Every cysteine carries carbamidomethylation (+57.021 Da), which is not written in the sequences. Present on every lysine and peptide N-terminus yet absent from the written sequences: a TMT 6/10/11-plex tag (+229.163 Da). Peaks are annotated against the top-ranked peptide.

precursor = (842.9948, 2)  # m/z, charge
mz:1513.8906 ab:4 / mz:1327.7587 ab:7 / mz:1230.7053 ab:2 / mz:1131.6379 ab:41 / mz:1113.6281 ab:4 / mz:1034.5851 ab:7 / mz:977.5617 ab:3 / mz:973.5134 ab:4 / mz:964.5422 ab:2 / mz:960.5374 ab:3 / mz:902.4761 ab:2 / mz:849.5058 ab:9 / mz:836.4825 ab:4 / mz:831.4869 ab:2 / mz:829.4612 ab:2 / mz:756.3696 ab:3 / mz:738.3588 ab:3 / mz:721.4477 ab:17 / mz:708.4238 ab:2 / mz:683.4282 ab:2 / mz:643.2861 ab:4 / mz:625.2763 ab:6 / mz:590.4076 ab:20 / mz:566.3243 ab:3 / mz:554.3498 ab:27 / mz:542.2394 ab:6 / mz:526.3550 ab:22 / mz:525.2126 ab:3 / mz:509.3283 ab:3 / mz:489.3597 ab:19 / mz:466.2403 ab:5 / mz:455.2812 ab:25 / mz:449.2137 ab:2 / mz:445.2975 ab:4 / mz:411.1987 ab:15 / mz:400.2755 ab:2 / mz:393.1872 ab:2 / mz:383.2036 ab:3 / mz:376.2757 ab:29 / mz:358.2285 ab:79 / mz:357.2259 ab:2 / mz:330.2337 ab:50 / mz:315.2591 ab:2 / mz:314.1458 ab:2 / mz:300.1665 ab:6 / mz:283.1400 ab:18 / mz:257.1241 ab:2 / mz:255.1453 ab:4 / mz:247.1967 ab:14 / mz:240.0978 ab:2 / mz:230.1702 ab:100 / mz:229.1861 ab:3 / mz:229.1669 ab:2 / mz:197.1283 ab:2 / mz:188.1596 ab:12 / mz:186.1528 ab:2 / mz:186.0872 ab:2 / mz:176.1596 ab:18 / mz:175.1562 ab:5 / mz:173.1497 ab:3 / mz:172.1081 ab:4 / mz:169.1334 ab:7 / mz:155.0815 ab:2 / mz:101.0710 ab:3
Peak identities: y1 = 376.2757; y2 = 489.3597; y3 = 590.4076; y4 = 721.4477; y5 = 849.5058; y6 = 977.5617; y7 = 1034.5851; y8 = 1131.6379; y8^2+ = 566.3243; y9 = 1230.7053; y10 = 1327.7587; b1 = 358.2285; b2 = 455.2812; b3 = 554.3498; b5 = 708.4238; b6 = 836.4825; b7 = 964.5422; y6-NH3 = 960.5374; y8-H2O = 1113.6281; a1 = 330.2337; a3 = 526.3550; int PG = 155.0815; int PV-CO = 169.1334; int GQ = 186.0872; int PV = 197.1283; int QQ = 257.1241; int PGQ = 283.1400; int GQQ = 314.1458; int PGQQ = 411.1987; int PGQQM = 542.2394; int PGQQMT = 643.2861; immonium Q = 101.0710; intact tag = 230.1702
Possible peptides:
1. QPVPGQQMTLK (prob. 0.99)
Formula: C69[13C]8H131N17[15N]2O20S; Precursor error: +0.2 ppm; Protein match: Complement C3 (C3, P01024); Residues: 574-584; Order taken from the database: none

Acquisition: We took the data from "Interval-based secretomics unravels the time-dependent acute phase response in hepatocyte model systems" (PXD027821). Sampled organism(s): Homo sapiens. Digestion protease: trypsin. Instrument used: Q Exactive.